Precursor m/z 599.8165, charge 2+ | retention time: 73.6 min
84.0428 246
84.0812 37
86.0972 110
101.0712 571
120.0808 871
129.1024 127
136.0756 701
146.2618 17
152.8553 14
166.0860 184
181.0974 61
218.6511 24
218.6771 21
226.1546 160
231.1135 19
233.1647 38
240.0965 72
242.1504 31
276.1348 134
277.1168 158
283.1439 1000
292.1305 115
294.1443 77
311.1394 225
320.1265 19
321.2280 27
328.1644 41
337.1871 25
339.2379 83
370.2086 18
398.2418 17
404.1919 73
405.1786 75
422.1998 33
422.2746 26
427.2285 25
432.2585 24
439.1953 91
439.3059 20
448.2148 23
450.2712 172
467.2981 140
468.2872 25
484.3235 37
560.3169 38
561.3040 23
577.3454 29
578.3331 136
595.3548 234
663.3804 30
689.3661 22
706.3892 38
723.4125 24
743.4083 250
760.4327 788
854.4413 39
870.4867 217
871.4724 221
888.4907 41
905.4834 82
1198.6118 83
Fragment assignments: immonium Q-17 (84.0428); immonium K-17 (84.0812); immonium L/I (86.0972); immonium Q (101.0712); immonium F (120.0808); immonium Y (136.0756); y1 (166.0860); int PK (226.1546); int IQ (242.1504); y2-18 (276.1348); y2-17 (277.1168); a2 (283.1439); int YQ (292.1305); y2 (294.1443); b2 (311.1394); int PKI (339.2379); int IQQ (370.2086); y3-18 (404.1919); y3-17 (405.1786); y3 (422.1998); b3 (439.1953); int QPKI (467.2981); int PKIQQ (595.3548); y5 (663.3804); y6-17 (743.4083); y6 (760.4327); y7-17 (871.4724); y7 (888.4907); b7 (905.4834)
First choice: FYQPKIQQF
Match probability: 99%
PTMs: none; Elemental formula: C59H83N13O14; Error: +0.2 ppm; Explained intensity: 82%; Backbone bonds with an ion: 6 of 8; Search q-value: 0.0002; Organism: Homo sapiens; Measured neutral mass: 1197.618 Da; Residues whose order the peaks leave open: F1-Y2, K5-I6

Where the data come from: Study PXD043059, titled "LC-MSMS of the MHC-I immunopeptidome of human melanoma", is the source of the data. This one is from Homo sapiens. Sample conditions: extract: MHC class I immunoprecipitated peptides. No protease step here; the peptides were measured undigested. For these measurements the instrument was orbitrap.